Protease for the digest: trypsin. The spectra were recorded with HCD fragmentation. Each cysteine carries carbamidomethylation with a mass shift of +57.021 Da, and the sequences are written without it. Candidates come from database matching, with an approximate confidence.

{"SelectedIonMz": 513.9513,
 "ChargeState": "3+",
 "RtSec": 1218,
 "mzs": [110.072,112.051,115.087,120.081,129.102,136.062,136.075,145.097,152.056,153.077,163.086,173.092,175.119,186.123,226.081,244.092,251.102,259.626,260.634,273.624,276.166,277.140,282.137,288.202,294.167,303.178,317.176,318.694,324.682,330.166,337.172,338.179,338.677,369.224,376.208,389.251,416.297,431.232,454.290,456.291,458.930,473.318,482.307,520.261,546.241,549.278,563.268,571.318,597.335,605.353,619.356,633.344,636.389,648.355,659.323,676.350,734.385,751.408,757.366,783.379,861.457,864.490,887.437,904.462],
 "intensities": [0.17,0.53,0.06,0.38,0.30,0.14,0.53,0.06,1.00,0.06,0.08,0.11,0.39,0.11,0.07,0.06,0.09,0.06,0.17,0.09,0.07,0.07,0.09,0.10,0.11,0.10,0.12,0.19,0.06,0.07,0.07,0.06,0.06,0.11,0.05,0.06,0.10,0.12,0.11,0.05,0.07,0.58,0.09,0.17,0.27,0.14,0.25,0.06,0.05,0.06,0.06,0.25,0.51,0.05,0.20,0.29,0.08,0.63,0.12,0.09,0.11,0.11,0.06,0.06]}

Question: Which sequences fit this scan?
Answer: {"[+43.0058]-HRPELIDYGKLR": "99%"}

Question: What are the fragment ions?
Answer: 110.07 -> immonium H; 136.08 -> immonium Y; 153.08 -> a1; 175.12 -> y1; 186.12 -> internal-GK; 273.62 -> b4-NH3(2+); 282.14 -> b4(2+); 288.20 -> y2; 318.69 -> y5(2+); 330.17 -> b5-NH3(2+); 337.17 -> b2; 338.68 -> b5(2+); 376.21 -> y6(2+); 416.30 -> y3; 456.29 -> y4-NH3; 473.32 -> y4; 546.24 -> b4-NH3; 563.27 -> b4; 619.36 -> y5-NH3; 648.36 -> a5; 659.32 -> b5-NH3; 676.35 -> b5; 734.39 -> y6-NH3; 751.41 -> y6; 864.49 -> y7; 887.44 -> b7-NH3; 904.46 -> b7

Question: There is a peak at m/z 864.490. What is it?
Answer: The signal at m/z 864.490 is annotated y7: the last 7 residues (IDYGKLR), charge 1+.

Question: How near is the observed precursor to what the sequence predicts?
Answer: The m/z should be 513.9512 in theory, so the error is +0.2 ppm.

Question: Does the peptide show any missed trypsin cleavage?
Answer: 1 (after K10).